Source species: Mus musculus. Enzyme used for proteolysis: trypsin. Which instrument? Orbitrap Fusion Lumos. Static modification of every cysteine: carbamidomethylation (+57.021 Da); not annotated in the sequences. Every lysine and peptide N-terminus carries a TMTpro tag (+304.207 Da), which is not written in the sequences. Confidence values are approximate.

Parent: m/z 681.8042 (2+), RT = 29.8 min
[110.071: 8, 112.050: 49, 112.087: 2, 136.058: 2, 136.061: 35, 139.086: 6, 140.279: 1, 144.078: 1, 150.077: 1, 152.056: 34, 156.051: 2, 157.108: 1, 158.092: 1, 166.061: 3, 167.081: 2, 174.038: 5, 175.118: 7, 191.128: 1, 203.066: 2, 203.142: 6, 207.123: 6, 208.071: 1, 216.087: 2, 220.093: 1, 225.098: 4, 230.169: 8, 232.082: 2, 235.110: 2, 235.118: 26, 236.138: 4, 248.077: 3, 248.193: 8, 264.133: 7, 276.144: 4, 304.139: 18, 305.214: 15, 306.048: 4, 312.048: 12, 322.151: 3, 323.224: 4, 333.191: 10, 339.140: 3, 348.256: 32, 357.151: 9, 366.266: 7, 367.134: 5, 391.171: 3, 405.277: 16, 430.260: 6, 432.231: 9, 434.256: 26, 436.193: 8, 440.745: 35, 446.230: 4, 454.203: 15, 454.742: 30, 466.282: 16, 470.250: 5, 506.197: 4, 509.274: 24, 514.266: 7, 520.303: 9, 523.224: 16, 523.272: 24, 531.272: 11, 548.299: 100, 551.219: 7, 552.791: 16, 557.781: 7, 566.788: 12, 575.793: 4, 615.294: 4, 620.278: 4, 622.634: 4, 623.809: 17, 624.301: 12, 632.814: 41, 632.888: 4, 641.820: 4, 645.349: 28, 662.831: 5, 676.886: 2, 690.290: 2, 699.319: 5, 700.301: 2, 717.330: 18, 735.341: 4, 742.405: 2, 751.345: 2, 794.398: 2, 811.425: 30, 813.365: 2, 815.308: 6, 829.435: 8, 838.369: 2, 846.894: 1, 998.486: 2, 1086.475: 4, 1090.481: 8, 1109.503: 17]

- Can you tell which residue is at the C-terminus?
  N = asparagine.

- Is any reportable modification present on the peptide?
  Yes (phosphorylation on S5).

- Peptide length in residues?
  A total of 9 residues.

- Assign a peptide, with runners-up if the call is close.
  ENPPS[+79.9663]PHSN 99%

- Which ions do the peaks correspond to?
  imm H 110.071
y2-NH3 203.066
y2 220.093
PHS-H2O internal 304.139
tag ion 305.214
PHS internal 322.151
y3-H2O 339.140
y3 357.151
b1 434.256
y4-H2O 436.193
y4 454.203
a2 520.303
y5-H3PO4 523.224
b7-H3PO4 2+ 523.272
b2-NH3 531.272
b2 548.299
b8-H3PO4 2+ 566.788
y6-H3PO4 620.278
precursor-H3PO4 2+ 632.814
b3 645.349
y7-H3PO4 717.330
b4 742.405
b5-H3PO4 811.425
y7 815.308

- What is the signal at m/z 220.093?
  The ion y2 gives the peak at m/z 220.093; it corresponds to the last 2 residues (SN), charge 1+.

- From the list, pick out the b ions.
  b1, b2, b3 and b4.

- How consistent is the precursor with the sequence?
  Theoretical m/z = 681.8042, thus error = +0.1 ppm.